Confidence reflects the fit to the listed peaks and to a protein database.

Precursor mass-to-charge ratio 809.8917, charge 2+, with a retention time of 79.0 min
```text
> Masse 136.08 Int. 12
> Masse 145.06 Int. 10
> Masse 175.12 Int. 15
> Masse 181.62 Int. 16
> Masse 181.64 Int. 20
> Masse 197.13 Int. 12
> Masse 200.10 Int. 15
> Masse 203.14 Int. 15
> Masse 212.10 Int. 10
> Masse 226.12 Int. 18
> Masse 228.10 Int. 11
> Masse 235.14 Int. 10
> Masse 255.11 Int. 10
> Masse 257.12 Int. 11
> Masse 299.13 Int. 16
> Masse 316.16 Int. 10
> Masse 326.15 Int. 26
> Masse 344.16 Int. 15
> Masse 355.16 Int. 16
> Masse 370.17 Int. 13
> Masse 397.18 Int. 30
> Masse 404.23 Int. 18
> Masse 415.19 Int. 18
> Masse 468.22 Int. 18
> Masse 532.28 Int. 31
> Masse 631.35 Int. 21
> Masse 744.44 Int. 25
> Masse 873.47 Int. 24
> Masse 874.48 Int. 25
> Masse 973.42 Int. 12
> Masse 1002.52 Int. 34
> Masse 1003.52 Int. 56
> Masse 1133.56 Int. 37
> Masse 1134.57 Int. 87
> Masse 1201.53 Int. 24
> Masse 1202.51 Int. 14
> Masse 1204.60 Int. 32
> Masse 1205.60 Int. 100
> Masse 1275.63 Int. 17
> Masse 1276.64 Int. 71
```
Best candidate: SGAGAAAMEELVQQTR
Confidence: 0.99
Not ruled out: none close
Modifications: none | Formula: C65H111N21O25S | Calculated mass: 1617.7781 Da | Explained intensity: 45% | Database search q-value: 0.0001 | Observed mass: 1617.769 Da
Explained peaks: {"y1": 175.12, "y3": 404.23, "y4": 532.28, "y5": 631.35, "y6": 744.44, "y7": 873.47, "y8": 1002.52, "y9": 1133.56, "y10": 1204.60, "y11": 1275.63, "b2": 145.06, "b5": 344.16, "b6": 415.19, "b4-H2O": 255.11, "b5-H2O": 326.15, "b6-H2O": 397.18, "b7-H2O": 468.22, "a5": 316.16, "internal-AGA": 200.10, "internal-GAGA": 257.12, "y7 isotope": 874.48}

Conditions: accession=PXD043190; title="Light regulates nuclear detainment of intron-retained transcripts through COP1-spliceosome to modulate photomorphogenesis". The sample under study is from Arabidopsis thaliana. The sample: genotype: DCS1 overexpression (YFP tag); treatment: immunoprecipitation bait DCS1 (YFP tag). Proteolytic enzyme: trypsin. Measured on Orbitrap Fusion (HCD).